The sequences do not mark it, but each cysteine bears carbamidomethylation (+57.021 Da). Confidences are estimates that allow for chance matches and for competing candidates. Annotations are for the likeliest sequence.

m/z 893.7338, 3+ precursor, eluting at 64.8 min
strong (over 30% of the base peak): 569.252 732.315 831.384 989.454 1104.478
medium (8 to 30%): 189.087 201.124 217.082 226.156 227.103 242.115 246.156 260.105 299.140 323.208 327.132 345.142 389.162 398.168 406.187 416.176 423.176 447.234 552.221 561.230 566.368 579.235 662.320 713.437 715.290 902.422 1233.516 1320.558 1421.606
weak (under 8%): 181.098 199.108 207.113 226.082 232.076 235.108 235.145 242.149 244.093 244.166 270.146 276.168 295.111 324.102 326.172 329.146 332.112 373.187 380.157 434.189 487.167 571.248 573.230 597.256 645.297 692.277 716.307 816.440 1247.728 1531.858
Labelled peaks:
mz,ion
189.087,int ST
201.124,int LS
207.113,int AY-CO
217.082,int SE
232.076,int CA
235.108,int AY
244.093,b3-H2O
246.156,y2
295.111,int YM
299.140,int YY-CO
324.102,int YC
327.132,int YY
332.112,int SED
345.142,b4-H2O
389.162,y3-NH3
406.187,y3
416.176,b5-H2O
434.189,b5
487.167,int YYC
552.221,y4-NH3
569.252,y4
597.256,b6
715.290,y5-NH3
732.315,y5
831.384,y6
902.422,y7
989.454,y8
1104.478,y9
1233.516,y10
1320.558,y11
1421.606,y12
Putative peptide: SSSTAYMELSSLTSEDSAVYYCAR isolated at M+1 (high, 90%)
Modified residues: only the fixed ones; Intensity explained: 67%; Backbone bonds with an ion: 13 of 23; Stretches of unproven order: S1-A5, M7-L12, A23-R24

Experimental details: Enzyme: trypsin. The peptide ions were fragmented by HCD; the mass spectrometer was Q Exactive.